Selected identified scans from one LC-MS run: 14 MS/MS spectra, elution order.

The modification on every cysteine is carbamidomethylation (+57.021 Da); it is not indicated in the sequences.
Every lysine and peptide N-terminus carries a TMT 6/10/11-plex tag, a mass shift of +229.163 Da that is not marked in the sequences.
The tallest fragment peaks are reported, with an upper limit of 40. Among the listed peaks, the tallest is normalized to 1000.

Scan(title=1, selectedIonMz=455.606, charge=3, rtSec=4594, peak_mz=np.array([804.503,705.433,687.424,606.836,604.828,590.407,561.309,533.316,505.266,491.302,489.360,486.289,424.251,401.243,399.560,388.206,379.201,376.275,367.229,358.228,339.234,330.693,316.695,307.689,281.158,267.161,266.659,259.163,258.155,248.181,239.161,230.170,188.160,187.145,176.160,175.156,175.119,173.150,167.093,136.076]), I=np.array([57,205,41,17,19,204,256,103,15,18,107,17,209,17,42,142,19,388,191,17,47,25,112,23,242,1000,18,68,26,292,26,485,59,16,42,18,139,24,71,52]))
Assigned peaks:
mz,ion
376.275,y1 +K
489.360,y2 +L
590.407,y3 +T
705.433,y4 +D
804.503,y5 +V
367.229,b1 +H
424.251,b2 +G
561.309,b3 +H
281.158,b3^2
330.693,b4^2 +V
388.206,b5^2 +D
687.424,y4-H2O
379.201,b5-H2O^2
339.234,a1
533.316,a3
230.170,cleaved tag
Putative IDs:
1) HGHVDTLK: 99%
Modifications: only the fixed ones
Intensity explained: 56%
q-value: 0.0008

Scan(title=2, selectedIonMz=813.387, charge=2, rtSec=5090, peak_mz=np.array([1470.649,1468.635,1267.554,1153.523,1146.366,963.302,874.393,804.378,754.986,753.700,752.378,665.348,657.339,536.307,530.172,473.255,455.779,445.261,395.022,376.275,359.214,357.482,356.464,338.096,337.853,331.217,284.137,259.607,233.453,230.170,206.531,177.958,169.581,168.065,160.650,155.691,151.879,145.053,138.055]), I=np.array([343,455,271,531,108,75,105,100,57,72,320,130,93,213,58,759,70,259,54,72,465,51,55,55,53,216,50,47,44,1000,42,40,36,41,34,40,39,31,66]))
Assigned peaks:
mz,ion
376.275,y1 +K
536.307,y2 +C
665.348,y3 +E
752.378,y4 +S
1153.523,y8
1267.554,y9 +N
359.214,b1 +E
473.255,b2 +N
657.339,b4 +PS
874.393,b6 +GC
331.217,a1
445.261,a2
804.378,p-H2O^2
230.170,cleaved tag
Putative IDs:
1) ENPSGCSECK: 99%
Modifications: only the fixed ones
Intensity explained: 69%
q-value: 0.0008

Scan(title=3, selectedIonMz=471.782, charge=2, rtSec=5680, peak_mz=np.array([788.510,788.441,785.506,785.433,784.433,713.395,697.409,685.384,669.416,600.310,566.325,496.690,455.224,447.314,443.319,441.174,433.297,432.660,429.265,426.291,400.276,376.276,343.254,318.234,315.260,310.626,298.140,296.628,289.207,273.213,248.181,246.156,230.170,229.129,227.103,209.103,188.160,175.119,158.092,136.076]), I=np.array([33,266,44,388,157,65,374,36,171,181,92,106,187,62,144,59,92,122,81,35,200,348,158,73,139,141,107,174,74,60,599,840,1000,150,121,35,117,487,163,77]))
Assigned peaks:
mz,ion
175.119,y1 +R
246.156,y2 +A
600.310,y6
343.254,b1 +L
400.276,b2 +G
697.409,b5 +APE
158.092,y1-NH3
229.129,y2-NH3
455.224,y4-NH3
315.260,a1
443.319,a3
669.416,a5
298.140,int(APE)
230.170,cleaved tag
Putative IDs:
1) LGAPEAR: 85%
Modifications: only the fixed ones
Intensity explained: 55%
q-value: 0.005

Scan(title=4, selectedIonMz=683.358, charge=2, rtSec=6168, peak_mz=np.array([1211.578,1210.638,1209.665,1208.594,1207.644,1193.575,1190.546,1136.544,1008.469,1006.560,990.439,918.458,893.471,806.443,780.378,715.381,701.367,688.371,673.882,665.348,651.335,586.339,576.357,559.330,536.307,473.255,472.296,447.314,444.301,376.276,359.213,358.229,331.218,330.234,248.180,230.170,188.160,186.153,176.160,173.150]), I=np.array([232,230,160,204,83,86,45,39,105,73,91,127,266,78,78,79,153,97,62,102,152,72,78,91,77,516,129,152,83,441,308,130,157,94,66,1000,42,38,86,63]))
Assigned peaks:
mz,ion
376.276,y1 +K
651.335,y3 +CD
780.378,y4 +E
358.229,b1 +Q
473.255,b2 +D
586.339,b3 +L
715.381,b4 +E
990.439,b6 +CD
330.234,a1
230.170,cleaved tag
Putative IDs:
1) QDLECDK: 98%
Modifications: only the fixed ones
Intensity explained: 43%
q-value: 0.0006
Likely also present: EISETEAK, charge 2, m/z 682.89; its peaks: y2 447.314, b2 472.296, b3 559.330, y3 576.357, b4 688.371, y5 806.443, b6 918.458, y7 1006.560

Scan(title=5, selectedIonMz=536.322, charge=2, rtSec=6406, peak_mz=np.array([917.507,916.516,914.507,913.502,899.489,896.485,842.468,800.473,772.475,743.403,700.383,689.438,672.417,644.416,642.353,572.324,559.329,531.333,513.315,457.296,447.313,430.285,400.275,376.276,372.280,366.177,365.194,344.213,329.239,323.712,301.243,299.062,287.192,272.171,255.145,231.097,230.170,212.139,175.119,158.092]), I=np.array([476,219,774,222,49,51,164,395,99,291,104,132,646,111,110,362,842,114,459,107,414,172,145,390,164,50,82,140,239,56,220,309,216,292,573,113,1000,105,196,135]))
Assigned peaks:
mz,ion
175.119,y1 +R
272.171,y2 +P
513.315,y4 +LQ
642.353,y5 +E
743.403,y6 +T
329.239,b1 +V
430.285,b2 +T
559.329,b3 +E
672.417,b4 +L
800.473,b5 +Q
158.092,y1-NH3
255.145,y2-NH3
301.243,a1
531.333,a3
644.416,a4
772.475,a5
231.097,int(TE)
230.170,cleaved tag
Putative IDs:
1) VTELQPR: 99%
Modifications: only the fixed ones
Intensity explained: 56%
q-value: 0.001

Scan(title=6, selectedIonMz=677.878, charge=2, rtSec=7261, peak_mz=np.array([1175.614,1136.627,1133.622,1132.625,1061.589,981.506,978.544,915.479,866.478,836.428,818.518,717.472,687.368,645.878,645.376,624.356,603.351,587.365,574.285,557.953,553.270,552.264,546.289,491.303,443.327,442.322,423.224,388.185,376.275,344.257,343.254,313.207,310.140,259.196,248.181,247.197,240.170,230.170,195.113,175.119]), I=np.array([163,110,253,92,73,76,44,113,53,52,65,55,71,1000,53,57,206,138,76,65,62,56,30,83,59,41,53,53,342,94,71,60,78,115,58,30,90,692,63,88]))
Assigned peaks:
mz,ion
376.275,y1 +K
491.303,y2 +D
717.472,y4 +LI
818.518,y5 +T
978.544,y6 +C
587.365,y3-NH3
574.285,b3-CH4SO
687.368,b4-CH4SO
915.479,b6-CH4SO
645.878,p-CH4SO^2
230.170,cleaved tag
Putative IDs:
1) M[Oxidation]CTLIDK: 90%
Modifications: oxidation on M1
Intensity explained: 53%
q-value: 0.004

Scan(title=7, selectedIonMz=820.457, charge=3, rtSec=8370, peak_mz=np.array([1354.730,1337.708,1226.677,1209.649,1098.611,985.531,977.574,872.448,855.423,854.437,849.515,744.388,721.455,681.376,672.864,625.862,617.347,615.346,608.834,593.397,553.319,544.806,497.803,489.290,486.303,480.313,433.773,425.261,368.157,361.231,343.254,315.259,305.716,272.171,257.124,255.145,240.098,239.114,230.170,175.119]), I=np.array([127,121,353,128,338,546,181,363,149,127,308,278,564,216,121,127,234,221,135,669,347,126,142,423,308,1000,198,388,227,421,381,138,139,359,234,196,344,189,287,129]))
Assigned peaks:
mz,ion
175.119,y1 +R
272.171,y2 +P
486.303,y4 +TL
615.346,y5 +E
744.388,y6 +E
872.448,y7 +Q
985.531,y8 +L
1098.611,y9 +L
1226.677,y10 +Q
1354.730,y11 +Q
343.254,b1 +I
480.313,b2 +H
593.397,b3 +L
721.455,b4 +Q
361.231,b4^2
849.515,b5 +Q
425.261,b5^2
977.574,b6 +Q
489.290,b6^2
553.319,b7^2 +Q
617.347,b8^2 +Q
681.376,b9^2 +Q
255.145,y2-NH3
854.437,y7-H2O
855.423,y7-NH3
1209.649,y10-NH3
1337.708,y11-NH3
544.806,b7-NH3^2
608.834,b8-NH3^2
672.864,b9-NH3^2
315.259,a1
257.124,int(QQ)
230.170,cleaved tag
Putative IDs:
1) IHLQQQQQQLLQEETLPR: 99%
Modifications: only the fixed ones
Intensity explained: 88%
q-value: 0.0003

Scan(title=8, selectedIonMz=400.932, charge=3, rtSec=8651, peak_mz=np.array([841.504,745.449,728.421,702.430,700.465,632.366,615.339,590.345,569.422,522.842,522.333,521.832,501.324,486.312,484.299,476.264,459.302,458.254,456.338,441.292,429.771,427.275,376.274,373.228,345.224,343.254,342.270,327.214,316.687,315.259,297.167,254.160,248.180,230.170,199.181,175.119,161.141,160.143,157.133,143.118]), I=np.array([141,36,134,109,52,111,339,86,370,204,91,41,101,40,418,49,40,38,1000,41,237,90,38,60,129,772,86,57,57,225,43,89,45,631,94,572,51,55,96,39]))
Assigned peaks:
mz,ion
175.119,y1 +R
501.324,y4 +GLR
632.366,y5 +M
316.687,y5^2
745.449,y6 +L
373.228,y6^2
429.771,y7^2 +L
343.254,b1 +I
456.338,b2 +L
569.422,b3 +L
700.465,b4 +M
427.275,y3-NH3
484.299,y4-NH3
615.339,y5-NH3
728.421,y6-NH3
841.504,y7-NH3
315.259,a1
327.214,int(GLR)
458.254,int(MGLR)
230.170,cleaved tag
Putative IDs:
1) ILLMGLRR: 99%
Modifications: only the fixed ones
Intensity explained: 79%
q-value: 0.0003

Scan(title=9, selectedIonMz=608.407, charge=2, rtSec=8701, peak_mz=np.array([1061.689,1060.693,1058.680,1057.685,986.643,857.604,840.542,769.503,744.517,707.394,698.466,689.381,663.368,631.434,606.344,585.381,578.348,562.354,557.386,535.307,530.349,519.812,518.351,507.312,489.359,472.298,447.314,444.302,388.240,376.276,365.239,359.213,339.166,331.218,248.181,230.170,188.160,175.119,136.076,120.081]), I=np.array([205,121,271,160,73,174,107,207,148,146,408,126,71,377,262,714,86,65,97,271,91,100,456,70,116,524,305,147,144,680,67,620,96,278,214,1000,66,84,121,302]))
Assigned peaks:
mz,ion
376.276,y1 +K
447.314,y2 +A
518.351,y3 +A
631.434,y4 +I
744.517,y5 +L
857.604,y6 +L
359.213,b1 +E
472.298,b2 +L
585.381,b3 +L
698.466,b4 +I
769.503,b5 +A
840.542,b6 +A
331.218,a1
444.302,a2
557.386,a3
230.170,cleaved tag
Putative IDs:
1) ELLIAAK: 90%
2) EILLAAK: 10%
I/L variants: identical fragment masses.
Modifications: only the fixed ones
Intensity explained: 65%
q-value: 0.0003

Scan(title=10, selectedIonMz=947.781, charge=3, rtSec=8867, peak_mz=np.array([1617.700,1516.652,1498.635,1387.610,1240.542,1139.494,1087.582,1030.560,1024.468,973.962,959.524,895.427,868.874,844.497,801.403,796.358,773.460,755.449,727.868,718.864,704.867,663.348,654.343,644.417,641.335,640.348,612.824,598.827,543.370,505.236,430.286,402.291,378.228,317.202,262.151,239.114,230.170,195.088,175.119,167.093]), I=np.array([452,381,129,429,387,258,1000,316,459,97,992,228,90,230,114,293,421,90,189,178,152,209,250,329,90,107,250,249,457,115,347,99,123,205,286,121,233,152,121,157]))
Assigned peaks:
mz,ion
175.119,y1 +R
262.151,y2 +S
505.236,y4 +NE
796.358,y6 +YQ
895.427,y7 +V
1024.468,y8 +E
1139.494,y9 +D
1240.542,y10 +T
1387.610,y11 +F
1516.652,y12 +E
1617.700,y13 +T
317.202,b1 +S
430.286,b2 +L
543.370,b3 +L
644.417,b4 +T
773.460,b5 +E
844.497,b6 +A
959.524,b7 +D
1030.560,b8 +A
1087.582,b9 +G
612.824,b10^2 +H
663.348,b11^2 +T
727.868,b12^2 +E
801.403,b13^2 +F
973.962,b16^2 +TDE
1498.635,y12-H2O
868.874,y14-H2O^2
755.449,b5-H2O
654.343,b11-H2O^2
718.864,b12-H2O^2
402.291,a2
167.093,int(GH-CO)
195.088,int(GH)
239.114,int(HT)
230.170,cleaved tag
Putative IDs:
1) SLLTEADAGHTEFTDEVYQNESR: 99%
Modifications: only the fixed ones
Intensity explained: 93%
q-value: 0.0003

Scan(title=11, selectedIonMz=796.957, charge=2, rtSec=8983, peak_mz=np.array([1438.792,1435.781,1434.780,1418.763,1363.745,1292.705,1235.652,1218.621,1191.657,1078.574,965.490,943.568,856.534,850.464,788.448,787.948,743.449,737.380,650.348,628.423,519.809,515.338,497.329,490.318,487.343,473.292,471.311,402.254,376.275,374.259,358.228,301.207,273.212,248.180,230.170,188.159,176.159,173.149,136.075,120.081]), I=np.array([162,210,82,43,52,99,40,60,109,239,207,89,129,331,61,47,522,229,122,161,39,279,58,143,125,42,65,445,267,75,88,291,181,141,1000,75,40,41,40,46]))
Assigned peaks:
mz,ion
376.275,y1 +K
490.318,y2 +N
650.348,y3 +C
737.380,y4 +S
850.464,y5 +L
965.490,y6 +D
1078.574,y7 +L
1191.657,y8 +I
1292.705,y9 +T
301.207,b1 +A
402.254,b2 +T
515.338,b3 +I
628.423,b4 +L
743.449,b5 +D
856.534,b6 +L
943.568,b7 +S
473.292,y2-NH3
497.329,b3-H2O
273.212,a1
374.259,a2
487.343,a3
787.948,p-H2O^2
788.448,p-NH3^2
230.170,cleaved tag
Putative IDs:
1) ATILDLSCNK: 99%
Modifications: only the fixed ones
Intensity explained: 81%
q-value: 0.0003

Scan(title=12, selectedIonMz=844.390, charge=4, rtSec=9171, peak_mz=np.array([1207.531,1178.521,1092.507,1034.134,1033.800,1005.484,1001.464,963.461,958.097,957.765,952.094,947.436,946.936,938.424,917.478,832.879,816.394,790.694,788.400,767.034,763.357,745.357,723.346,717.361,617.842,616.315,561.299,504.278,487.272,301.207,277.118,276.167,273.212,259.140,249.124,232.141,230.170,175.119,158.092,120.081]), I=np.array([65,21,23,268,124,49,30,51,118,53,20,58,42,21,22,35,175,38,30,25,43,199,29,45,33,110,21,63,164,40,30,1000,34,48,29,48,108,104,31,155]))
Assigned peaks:
mz,ion
175.119,y1 +R
276.167,y2 +T
504.278,y4 +ID
763.357,y7 +GSD
1005.484,y9 +LE
723.346,y18^3
301.207,b1 +A
487.272,b3 +AD
616.315,b4 +E
745.357,b5 +E
816.394,b6 +A
963.461,b7 +F
1092.507,b8 +E
1207.531,b9 +D
790.694,b18^3
957.765,b23^3
1033.800,b25^3 +ID
158.092,y1-NH3
259.140,y2-NH3
273.212,a1
717.361,a5
788.400,a6
249.124,int(FE-CO)
277.118,int(FE)
120.081,imm(F)
230.170,cleaved tag
958.097,b23^3+i
1034.134,b25^3+i
Putative IDs:
1) AADEEAFEDNSEEYIRRDLEGSDIDTR: 99%
Modifications: only the fixed ones
Intensity explained: 90%
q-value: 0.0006

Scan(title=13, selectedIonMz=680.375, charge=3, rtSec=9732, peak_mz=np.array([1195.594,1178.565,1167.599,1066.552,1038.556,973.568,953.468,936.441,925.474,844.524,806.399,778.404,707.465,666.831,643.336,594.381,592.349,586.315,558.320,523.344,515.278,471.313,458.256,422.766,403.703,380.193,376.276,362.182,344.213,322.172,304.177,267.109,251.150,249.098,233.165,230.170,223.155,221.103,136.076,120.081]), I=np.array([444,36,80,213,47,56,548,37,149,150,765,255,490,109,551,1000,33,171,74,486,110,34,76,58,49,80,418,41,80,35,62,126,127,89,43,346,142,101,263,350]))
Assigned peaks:
mz,ion
376.276,y1 +K
523.344,y2 +F
594.381,y3 +A
707.465,y4 +L
844.524,y5 +H
422.766,y5^2
973.568,y6 +E
344.213,b1 +N
458.256,b2 +N
515.278,b3 +G
586.315,b4 +A
643.336,b5 +G
806.399,b6 +Y
953.468,b7 +F
1066.552,b8 +L
1195.594,b9 +E
666.831,b10^2 +H
936.441,b7-NH3
1178.565,b9-NH3
558.320,a4
778.404,a6
925.474,a7
1038.556,a8
1167.599,a9
223.155,int(HL-CO)
249.098,int(EH-H2O)
251.150,int(HL)
267.109,int(EH)
362.182,int(LEH-H2O)
380.193,int(LEH)
120.081,imm(F)
136.076,imm(Y)
230.170,cleaved tag
Putative IDs:
1) NNGAGYFLEHLAFK: 99%
Modifications: only the fixed ones
Intensity explained: 96%
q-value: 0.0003

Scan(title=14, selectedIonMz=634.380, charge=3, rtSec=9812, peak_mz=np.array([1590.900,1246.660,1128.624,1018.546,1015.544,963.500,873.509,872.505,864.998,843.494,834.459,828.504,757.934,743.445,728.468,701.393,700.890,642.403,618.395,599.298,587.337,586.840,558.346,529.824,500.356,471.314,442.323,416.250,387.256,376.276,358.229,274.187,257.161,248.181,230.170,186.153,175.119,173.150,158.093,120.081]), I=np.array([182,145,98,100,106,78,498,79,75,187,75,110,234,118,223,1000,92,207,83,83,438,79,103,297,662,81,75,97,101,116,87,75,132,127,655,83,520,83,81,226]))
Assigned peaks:
mz,ion
175.119,y1 +R
274.187,y2 +V
500.356,y4 +LI
728.468,y6 +ID
843.494,y7 +D
1015.544,y9 +GD
1128.624,y10 +L
743.445,y11^2 +K
416.250,b1 +W
387.256,b2^2 +K
529.824,b5^2 +LGD
587.337,b6^2 +D
701.393,b8^2 +ID
757.934,b9^2 +L
158.093,y1-NH3
257.161,y2-NH3
230.170,cleaved tag
Putative IDs:
1) WKLGDDIDLIVR: 99%
Modifications: only the fixed ones
Intensity explained: 64%
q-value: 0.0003

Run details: The sample was prepared from Homo sapiens. Conditions of this sample: material: lung tissue; clinical group: never-smoker lung adenocarcinoma without EGFR or ALK alteration; extract: tryptic peptides, high-pH reversed-phase fraction, global proteome; fraction: 15. Digestion protease: trypsin. Spectra were acquired by HCD fragmentation; the instrument was Q Exactive.